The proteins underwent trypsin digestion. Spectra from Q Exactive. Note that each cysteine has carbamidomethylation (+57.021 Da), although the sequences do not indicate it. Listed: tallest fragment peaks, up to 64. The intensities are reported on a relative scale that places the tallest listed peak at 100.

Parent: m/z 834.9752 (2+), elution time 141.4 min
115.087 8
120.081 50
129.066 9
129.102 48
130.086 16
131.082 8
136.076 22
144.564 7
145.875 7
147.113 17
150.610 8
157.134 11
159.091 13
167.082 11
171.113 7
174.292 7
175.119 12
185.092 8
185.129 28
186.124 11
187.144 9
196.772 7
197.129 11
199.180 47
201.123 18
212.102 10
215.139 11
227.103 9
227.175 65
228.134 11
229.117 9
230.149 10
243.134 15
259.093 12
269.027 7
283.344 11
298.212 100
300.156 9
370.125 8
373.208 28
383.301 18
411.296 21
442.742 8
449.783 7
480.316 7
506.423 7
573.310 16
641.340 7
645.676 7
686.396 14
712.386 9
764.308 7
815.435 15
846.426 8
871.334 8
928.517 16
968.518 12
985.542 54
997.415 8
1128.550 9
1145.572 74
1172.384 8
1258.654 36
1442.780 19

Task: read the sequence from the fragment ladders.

The precursor, m/z 834.9752 with charge state 2+, has neutral mass 1667.936 Da.

The y ions, taken from the C-terminus, build up from water plus a proton (19.018):
y1 175.119: +156.101 = R
y(n) 573.310: +398.191 = a gap, left open
y(n) 686.396: +113.086 = L/I
y(n) 815.435: +129.039 = E
y(n) 928.517: +113.082 = L/I
y(n) 985.542: +57.025 = G
y(n) 1145.572: +160.030 = C(+57.02)
y(n) 1258.654: +113.082 = L/I
y(n) 1442.780: +184.126 = a gap (could be A + L/I, in either order)
From the final y ion to the whole peptide (MH+): 226.16 = a gap consistent with L/I + L/I

The b ladder begins at 1.007 (a proton) and is read from the N-terminus:
b2 227.175: +226.168 = a gap consistent with L/I + L/I
b3 298.212: +71.037 = A
b4 411.296: +113.084 = L/I

From these steps alone: <gap 226.168>ALLCGLEL<gap 398.191>R. Each L may be isoleucine.

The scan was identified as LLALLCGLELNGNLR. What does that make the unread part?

226.168 Da is LL, whose residues add up to 226.168.
398.191 Da is NGNL, whose residues add up to 398.191.
Whole peptide: calculated 1667.939 Da, measured 1667.936.

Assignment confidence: 0.99
Fragment annotation: 175.12 (y1); 573.31 (y5); 686.40 (y6); 815.44 (y7); 928.52 (y8); 985.54 (y9); 1145.57 (y10); 1258.65 (y11); 1442.78 (y13); 227.18 (b2); 298.21 (b3); 411.30 (b4); 968.52 (y9-NH3); 1128.55 (y10-NH3); 199.18 (a2); 383.30 (a4); 157.13 (internal LA-CO); 171.11 (internal GL); 185.13 (internal LA); 215.14 (internal LE-CO); 228.13 (internal LN); 243.13 (internal LE); 300.16 (internal GLE)